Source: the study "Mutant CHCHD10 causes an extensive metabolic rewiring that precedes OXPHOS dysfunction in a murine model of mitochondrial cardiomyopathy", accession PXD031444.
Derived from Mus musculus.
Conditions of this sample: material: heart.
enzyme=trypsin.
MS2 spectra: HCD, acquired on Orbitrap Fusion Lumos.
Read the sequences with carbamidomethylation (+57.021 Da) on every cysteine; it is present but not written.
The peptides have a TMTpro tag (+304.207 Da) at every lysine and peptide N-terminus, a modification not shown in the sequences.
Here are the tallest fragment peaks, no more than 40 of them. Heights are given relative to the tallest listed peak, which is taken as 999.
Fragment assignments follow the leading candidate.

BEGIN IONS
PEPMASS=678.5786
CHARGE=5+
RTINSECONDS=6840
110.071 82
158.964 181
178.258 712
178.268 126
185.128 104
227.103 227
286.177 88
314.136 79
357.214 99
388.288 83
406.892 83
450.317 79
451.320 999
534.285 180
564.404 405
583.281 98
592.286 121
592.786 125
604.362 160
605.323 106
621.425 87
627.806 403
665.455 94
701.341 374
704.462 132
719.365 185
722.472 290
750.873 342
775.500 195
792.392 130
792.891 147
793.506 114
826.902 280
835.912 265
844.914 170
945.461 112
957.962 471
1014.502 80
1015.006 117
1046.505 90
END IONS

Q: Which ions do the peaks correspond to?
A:
451.320 y1
957.962 b15^2
564.404 y2
627.806 b9^2
701.341 b10^2
750.873 b11^2
722.472 y4
835.912 b13-H2O^2
227.103 int(PE)
775.500 y5-H2O
719.365 b4
534.285 b2
844.914 b13^2
792.891 b12-NH3^2
704.462 y4-H2O
792.392 b12-H2O^2
592.786 b8^2 M+1
592.286 b8^2
1015.006 b16^2 M+1
793.506 y5
945.461 b6
605.323 b3
185.128 int(AL)
357.214 int(TALA)
583.281 b8-H2O^2
665.455 y3
1046.505 b7
286.177 int(TAL)
110.071 H immonium
1014.502 b16^2
314.136 int(SPE)

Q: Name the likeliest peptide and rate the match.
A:
1) NDANPETHAFVTSPEIVTALAIAGTLK: 99%

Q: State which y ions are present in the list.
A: y1, y2, y3, y4 and y5.

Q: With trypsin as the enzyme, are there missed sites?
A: None were missed.

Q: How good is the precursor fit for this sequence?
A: theoretical_mz=678.5780; error=+0.9 ppm.

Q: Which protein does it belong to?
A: Aconitate hydratase, mitochondrial (Aco2, Q99KI0), residues 480 to 506.